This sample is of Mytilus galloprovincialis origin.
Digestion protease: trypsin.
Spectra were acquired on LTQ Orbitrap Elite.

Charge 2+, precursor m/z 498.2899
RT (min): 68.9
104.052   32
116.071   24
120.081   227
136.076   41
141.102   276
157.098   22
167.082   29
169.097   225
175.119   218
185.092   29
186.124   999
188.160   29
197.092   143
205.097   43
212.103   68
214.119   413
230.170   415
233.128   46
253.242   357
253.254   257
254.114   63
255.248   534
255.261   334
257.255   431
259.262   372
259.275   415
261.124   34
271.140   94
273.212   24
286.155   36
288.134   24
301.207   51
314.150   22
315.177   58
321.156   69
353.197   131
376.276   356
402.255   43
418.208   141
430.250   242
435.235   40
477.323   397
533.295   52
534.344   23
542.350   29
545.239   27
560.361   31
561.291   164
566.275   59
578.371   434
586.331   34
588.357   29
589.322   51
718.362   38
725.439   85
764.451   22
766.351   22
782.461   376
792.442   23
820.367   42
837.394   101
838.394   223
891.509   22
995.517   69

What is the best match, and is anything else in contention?
NVGFTTK(tmt) [firm, 98%]

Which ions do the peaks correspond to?
  120.081 immonium F
  186.124 a2
  197.092 b2-NH3
  214.119 b2
  230.170 tag ion
  254.114 b3-NH3
  271.140 b3
  376.276 y1
  418.208 b4
  477.323 y2
  560.361 y3-H2O
  578.371 y3
  725.439 y4
  764.451 y5-H2O
  782.461 y5